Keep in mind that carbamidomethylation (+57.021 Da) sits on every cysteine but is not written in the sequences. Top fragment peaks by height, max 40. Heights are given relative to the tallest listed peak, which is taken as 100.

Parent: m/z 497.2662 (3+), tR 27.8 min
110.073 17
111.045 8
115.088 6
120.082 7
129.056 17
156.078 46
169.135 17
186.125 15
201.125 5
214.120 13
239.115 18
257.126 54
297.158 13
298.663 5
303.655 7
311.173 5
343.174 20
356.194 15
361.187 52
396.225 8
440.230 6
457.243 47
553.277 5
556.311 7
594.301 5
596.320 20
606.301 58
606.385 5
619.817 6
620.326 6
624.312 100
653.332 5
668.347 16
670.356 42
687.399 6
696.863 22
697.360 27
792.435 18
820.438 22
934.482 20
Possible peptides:
1. ADRPPSPVNVTVTH: 99%
Molecular formula: C64H104N20O21
Bond coverage: 10 of 13
Measured neutral mass: 1488.777 Da
Residues whose order the peaks leave open: A1-R3, P5-S6
Ion assignments:
- b6, 624.312
- b6-18, 606.301
- y2, 257.126
- b7^2, 361.187
- y4, 457.243
- y1, 156.078
- y6, 670.356
- b8, 820.438
- b9, 934.482
- a6, 596.320
- b3, 343.174
- y2-18, 239.115
- a8, 792.435
- Imm-H, 110.073
- VN-28 internal, 186.125
- y3, 356.194
- VN internal, 214.120
- y5, 556.311
- b6-18^2, 303.655
- b4, 440.230
- VT internal, 201.125
- y6-17, 653.332
- PVN internal, 311.173

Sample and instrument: The sample comes from Homo sapiens. The method of fragmentation was HCD.